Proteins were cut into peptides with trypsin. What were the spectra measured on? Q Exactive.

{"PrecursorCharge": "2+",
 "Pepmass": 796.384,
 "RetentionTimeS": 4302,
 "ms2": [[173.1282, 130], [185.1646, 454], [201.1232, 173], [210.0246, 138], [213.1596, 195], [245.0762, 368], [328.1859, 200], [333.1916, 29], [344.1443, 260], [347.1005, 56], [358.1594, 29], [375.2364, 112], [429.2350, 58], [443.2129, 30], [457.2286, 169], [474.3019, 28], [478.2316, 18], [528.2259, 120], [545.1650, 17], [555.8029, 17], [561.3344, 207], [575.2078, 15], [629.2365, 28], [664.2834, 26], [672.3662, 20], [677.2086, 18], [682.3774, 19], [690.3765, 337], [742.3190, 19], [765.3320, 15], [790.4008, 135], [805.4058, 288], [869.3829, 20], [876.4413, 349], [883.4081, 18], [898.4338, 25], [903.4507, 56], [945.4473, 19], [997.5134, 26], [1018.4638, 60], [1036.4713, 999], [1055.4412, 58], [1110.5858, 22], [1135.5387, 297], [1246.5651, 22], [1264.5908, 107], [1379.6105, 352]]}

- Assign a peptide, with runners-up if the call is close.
  LVDEVC[Carbamidomethyl]ADESVLSR
ID confidence: secure, 99%

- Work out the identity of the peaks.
  * 173.1282 = LS-CO internal
* 185.1646 = a2
* 201.1232 = LS internal
* 213.1596 = b2
* 245.0762 = DE internal
* 328.1859 = b3
* 344.1443 = VDE internal
* 347.1005 = C[Carbamidomethyl]AD internal
* 375.2364 = y3
* 429.2350 = a4
* 443.2129 = VDEV internal
* 457.2286 = b4
* 474.3019 = y4
* 561.3344 = y5
* 672.3662 = y6-H2O
* 690.3765 = y6
* 805.4058 = y7
* 876.4413 = y8
* 1018.4638 = y9-H2O
* 1036.4713 = y9
* 1135.5387 = y10
* 1246.5651 = y11-H2O
* 1264.5908 = y11
* 1379.6105 = y12

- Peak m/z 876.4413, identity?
  m/z 876.4413 = y8; the last 8 residues (ADESVLSR), charge 1+.

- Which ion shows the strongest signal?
  You are looking at y9 at m/z 1036.4713, which corresponds to the last 9 residues (CADESVLSR), charge 1+.

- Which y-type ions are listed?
  y3, y4, y5, y6, y7, y8, y9, y10, y11 and y12.

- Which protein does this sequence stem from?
  Albumin 1 (alb1, P21848), residues 278 to 291; it is shared, with other genes numbering 1.